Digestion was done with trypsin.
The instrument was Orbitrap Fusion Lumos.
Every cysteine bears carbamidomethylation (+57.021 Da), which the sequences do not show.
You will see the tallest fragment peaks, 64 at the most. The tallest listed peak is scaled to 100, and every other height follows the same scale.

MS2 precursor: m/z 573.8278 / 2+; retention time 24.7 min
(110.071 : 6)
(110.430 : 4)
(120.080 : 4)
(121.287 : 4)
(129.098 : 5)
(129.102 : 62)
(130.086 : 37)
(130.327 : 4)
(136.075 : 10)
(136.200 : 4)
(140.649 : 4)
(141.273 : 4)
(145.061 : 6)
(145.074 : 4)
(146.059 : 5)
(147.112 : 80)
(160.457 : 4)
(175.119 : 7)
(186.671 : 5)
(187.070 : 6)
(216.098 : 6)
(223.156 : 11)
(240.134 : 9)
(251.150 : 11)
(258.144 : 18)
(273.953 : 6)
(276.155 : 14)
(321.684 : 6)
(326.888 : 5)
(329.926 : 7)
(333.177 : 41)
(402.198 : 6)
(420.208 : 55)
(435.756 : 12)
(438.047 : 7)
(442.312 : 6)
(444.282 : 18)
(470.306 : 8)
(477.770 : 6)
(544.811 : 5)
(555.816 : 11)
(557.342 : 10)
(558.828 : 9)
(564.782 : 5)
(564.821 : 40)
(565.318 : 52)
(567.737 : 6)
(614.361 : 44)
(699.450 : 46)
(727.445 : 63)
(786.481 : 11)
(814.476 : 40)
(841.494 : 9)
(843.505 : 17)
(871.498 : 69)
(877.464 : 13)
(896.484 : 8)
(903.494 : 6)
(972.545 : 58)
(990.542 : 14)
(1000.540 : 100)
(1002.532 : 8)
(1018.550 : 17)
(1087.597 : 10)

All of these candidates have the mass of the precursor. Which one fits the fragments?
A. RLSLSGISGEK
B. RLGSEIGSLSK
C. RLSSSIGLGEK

A, namely RLSLSGISGEK. Matches (b and y ions) = 13 for A, 4 for B and 8 for C.

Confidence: 99%
Labelled peaks:
129.102	y(1)-18
130.086	y(1)-17
145.061	internal SG
147.112	y(1)
187.070	internal GE
258.144	y(2)-18
276.155	y(2)
333.177	y(3)
402.198	y(4)-18
420.208	y(4)
442.312	a(4)
470.306	b(4)
557.342	b(5)
564.821	p-18(2+)
565.318	p-17(2+)
614.361	b(6)
699.450	a(7)
727.445	b(7)
786.481	a(8)
814.476	b(8)
843.505	a(9)
871.498	b(9)
877.464	y(9)
972.545	a(10)
990.542	y(10)
1000.540	b(10)